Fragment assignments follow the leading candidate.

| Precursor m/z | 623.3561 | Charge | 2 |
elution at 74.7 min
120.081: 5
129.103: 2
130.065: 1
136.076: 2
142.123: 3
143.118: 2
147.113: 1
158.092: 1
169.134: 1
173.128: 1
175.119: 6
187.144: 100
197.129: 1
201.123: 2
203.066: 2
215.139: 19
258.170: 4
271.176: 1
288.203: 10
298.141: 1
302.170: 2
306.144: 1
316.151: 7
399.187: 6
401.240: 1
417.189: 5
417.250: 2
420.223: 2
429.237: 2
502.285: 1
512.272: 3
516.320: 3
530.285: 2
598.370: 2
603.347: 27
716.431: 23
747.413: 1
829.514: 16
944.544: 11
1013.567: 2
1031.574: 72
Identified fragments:
158.092 → y1-NH3
173.128 → int. IS-CO
175.119 → y1
187.144 → a2
197.129 → b2-H2O
201.123 → int. IS
203.066 → int. SD
215.139 → b2
271.176 → y2-NH3
288.203 → y2
298.141 → int. ISD-H2O
302.170 → b3
316.151 → int. ISD
399.187 → b4-H2O
417.250 → y3
429.237 → int. ISDL
502.285 → a5
512.272 → b5-H2O
530.285 → b5
603.347 → y5
716.431 → y6
829.514 → y7
944.544 → y8
1013.567 → y9-H2O
1031.574 → y9
Proposed peptides: {"TISDLISVELR": "secure"}
Mods: none
Precursor mass error: +0.0 ppm
Matched intensity: 89%
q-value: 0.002

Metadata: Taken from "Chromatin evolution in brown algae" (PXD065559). Conditions of this sample: organism: Undaria pinnatifida; medium: Provasoli enriched seawater; extract: acid-extracted histones, in-gel trypsin digest; method: Orbitrap Astral, data-dependent acquisition. Peptides were generated by digestion with trypsin. Acquired with HCD fragmentation.